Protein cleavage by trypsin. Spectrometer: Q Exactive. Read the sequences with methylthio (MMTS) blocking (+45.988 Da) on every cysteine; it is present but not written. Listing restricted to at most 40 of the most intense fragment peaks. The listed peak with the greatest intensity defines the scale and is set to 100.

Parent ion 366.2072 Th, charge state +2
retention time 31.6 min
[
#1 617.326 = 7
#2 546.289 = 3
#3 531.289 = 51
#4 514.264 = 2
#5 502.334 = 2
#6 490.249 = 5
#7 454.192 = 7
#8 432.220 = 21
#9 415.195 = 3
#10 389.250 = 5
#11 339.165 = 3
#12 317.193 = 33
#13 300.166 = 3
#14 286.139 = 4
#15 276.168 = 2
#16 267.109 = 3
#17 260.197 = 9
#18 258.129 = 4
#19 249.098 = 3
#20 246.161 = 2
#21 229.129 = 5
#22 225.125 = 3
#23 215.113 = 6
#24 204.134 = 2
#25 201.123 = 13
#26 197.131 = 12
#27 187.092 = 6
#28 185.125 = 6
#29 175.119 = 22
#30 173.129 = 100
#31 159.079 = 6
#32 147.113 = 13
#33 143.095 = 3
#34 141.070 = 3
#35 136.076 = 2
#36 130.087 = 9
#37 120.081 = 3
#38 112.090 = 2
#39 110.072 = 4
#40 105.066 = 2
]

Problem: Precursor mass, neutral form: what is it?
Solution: The m/z less the proton mass (1.00728), all multiplied by 2, is 730.400 Da.

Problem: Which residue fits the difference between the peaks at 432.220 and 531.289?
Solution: Between the peaks lies a gap of 99.069, matching valine (V), for which the residue mass is 99.068.

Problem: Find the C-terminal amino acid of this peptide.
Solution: The residue is arginine (R).

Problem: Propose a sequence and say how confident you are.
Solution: SIVDAAR
Estimated probability: 0.99

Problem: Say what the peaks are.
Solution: a2 at 173.129 | y5 at 531.289 | y3 at 317.193 | y1 at 175.119 | y4 at 432.220 | b2 at 201.123 | y2-NH3 at 229.129 | internal VDA at 286.139 | y3-NH3 at 300.166 | y4-NH3 at 415.195 | y5-NH3 at 514.264